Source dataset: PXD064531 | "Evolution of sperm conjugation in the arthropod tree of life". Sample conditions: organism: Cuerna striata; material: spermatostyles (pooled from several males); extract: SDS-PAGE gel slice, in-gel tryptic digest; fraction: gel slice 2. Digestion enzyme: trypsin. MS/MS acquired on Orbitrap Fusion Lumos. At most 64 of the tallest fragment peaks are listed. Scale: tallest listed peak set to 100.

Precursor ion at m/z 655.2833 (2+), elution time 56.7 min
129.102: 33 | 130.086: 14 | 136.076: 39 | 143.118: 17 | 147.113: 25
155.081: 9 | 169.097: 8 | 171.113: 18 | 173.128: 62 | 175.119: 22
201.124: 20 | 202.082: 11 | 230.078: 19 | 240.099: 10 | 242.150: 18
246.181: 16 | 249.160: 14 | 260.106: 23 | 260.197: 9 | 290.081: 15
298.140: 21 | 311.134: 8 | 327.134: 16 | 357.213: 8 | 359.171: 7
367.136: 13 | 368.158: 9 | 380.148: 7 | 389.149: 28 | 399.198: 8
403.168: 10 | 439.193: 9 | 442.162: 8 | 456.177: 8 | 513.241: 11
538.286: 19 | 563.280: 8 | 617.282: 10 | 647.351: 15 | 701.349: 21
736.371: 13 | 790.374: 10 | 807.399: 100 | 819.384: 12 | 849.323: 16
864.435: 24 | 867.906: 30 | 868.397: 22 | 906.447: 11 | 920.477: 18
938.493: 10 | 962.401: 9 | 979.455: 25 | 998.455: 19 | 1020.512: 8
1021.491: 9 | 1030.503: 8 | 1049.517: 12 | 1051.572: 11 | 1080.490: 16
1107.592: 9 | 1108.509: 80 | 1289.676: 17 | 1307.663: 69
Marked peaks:
- 129.102: y1-H2O
- 130.086: y1-NH3
- 136.076: imm(Y)
- 147.113: y1
- 202.082: a2
- 230.078: b2
- 246.181: y2
- 357.213: y3-H2O
- 538.286: y4
- 701.349: y5
- 962.401: y7-NH3
- 979.455: y7
- 1080.490: y8
Assignment: NDTDYYYEVK
Match confidence: 0.99
Modifications: none
Formula: C59H80N12O22
Monoisotopic mass: 1308.5510 Da
Precursor mass error: +0.8 ppm
Backbone bonds with an ion: 6 of 9
Protein: PLAT domain-containing protein (g.26297, A0A1B6GYP9)
Precursor neutral mass: 1308.552 Da